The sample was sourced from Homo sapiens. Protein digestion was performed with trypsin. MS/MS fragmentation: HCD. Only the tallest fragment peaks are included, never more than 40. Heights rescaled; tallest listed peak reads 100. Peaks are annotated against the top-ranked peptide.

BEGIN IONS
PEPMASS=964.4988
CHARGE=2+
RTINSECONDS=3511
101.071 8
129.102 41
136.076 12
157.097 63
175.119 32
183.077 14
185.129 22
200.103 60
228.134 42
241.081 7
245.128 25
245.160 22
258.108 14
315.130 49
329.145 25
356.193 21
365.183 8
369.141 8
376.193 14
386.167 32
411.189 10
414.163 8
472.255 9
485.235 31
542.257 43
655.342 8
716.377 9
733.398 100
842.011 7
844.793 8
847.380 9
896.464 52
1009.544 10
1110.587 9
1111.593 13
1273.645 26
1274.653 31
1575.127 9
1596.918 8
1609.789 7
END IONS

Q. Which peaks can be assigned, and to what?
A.
* 175.119 = y1
* 376.193 = y3
* 733.398 = y6
* 896.464 = y7
* 1009.544 = y8
* 1110.587 = y9
* 1273.645 = y10
* 157.097 = b1
* 228.134 = b2
* 356.193 = b3
* 485.235 = b4
* 542.257 = b5
* 655.342 = b6
* 472.255 = y4-NH3
* 716.377 = y6-NH3
* 129.102 = a1
* 200.103 = internal AQ
* 245.128 = internal PF
* 258.108 = internal QE
* 315.130 = internal QEG
* 329.145 = internal AQE
* 386.167 = internal AQEG
* 101.071 = Imm-Q
* 136.076 = Imm-Y
* 1111.593 = y9 iso1
* 1274.653 = y10 iso1

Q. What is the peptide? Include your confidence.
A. [+43.0058]-LAQEGIYTLYPFINSR 0.99

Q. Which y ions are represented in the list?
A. y1, y3, y6, y7, y8, y9 and y10.

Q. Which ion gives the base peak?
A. Ion y6 is the peak at m/z 733.398: the last 6 residues (PFINSR), charge 1+.